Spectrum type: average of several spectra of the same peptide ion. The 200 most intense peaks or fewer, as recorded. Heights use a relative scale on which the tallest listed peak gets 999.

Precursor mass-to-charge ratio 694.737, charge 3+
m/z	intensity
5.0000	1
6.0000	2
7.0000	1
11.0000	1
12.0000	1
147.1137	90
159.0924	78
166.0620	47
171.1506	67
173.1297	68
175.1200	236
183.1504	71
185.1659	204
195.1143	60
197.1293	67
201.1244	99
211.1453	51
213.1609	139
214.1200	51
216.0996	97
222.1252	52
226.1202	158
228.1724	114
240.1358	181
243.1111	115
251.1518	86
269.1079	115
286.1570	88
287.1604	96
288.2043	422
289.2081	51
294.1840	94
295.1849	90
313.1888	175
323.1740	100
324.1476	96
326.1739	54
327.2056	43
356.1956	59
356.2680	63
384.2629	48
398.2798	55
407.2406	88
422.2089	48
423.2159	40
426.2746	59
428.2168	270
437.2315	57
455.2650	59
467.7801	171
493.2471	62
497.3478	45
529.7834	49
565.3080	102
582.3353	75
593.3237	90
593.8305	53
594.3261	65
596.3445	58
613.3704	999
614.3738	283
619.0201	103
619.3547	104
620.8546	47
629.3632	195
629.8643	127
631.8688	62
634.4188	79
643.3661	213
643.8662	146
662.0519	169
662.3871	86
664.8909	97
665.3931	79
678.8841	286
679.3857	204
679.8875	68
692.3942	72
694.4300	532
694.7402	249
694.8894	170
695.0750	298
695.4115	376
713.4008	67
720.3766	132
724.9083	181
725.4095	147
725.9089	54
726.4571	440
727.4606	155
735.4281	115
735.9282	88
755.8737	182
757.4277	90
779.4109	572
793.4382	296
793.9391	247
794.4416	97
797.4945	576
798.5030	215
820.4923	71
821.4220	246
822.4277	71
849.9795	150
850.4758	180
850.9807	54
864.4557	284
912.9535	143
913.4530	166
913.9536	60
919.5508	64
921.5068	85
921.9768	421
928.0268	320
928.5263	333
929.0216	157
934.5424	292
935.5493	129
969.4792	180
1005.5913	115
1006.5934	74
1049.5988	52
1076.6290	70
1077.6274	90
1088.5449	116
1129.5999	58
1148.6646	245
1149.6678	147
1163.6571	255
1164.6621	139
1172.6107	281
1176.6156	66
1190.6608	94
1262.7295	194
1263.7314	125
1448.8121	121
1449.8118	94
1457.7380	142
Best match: VKGVIHWVSAAHALPVEIR - 99%
Calculated mass: 2081.1898 Da; Matched intensity: 58%; Bond coverage: 14 of 18; Protein: Glutamine--tRNA ligase (glnS, P00962); Residues: 453-471; Residues the ladder does not order: V1-K2, G3-V4, P15-E17
What each peak is:
613.3704: y5
797.4945: y7
726.4571: y6
288.2043: y2
695.4115: precursor³⁺ M+2
928.5263: y17²⁺ M+1
928.0268: y17²⁺
695.0750: precursor³⁺ M+1
793.4382: y14²⁺
678.8841: b13²⁺
614.3738: y5 M+1
1163.6571: y11
694.7402: precursor³⁺
793.9391: y14²⁺ M+1
1148.6646: b11
175.1200: y1
798.5030: y7 M+1
643.3661: b12²⁺
679.3857: b13²⁺ M+1
185.1659: internal-VI-CO
1262.7295: y12
724.9083: y13²⁺
850.4758: y15²⁺ M+1
467.7801: y8²⁺
929.0216: y17²⁺ M+2
727.4606: y6 M+1
849.9795: y15²⁺
725.4095: y13²⁺ M+1
1149.6678: b11 M+1
643.8662: b12²⁺ M+1
213.1609: internal-VI
1164.6621: y11 M+1
1263.7314: y12 M+1
1448.8121: y13
1005.5913: y9
735.4281: b14²⁺
228.1724: b2
619.3547: y17³⁺ M+1
619.0201: y17³⁺
794.4416: y14²⁺ M+2
324.1476: internal-HW
1449.8118: y13 M+1
1077.6274: b10
735.9282: b14²⁺ M+1
286.1570: internal-WV
407.2406: internal-GVIH
251.1518: internal-IH
159.0924: immonium W
582.3353: y11²⁺
1006.5934: y9 M+1
820.4923: b7
1076.6290: y10
679.8875: b13²⁺ M+2
197.1293: internal-PV
919.5508: b8
356.2680: a4
631.8688: y12²⁺
596.3445: y5-NH3
437.2315: internal-IHW
398.2798: internal-KGVI
326.1739: internal-PVE
850.9807: y15²⁺ M+2
725.9089: y13²⁺ M+2
289.2081: y2 M+1
211.1453: b2-NH3
384.2629: b4
497.3478: b5
423.2159: internal-HWV

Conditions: Sample source (organism): Escherichia coli. Fragmentation mode: HCD.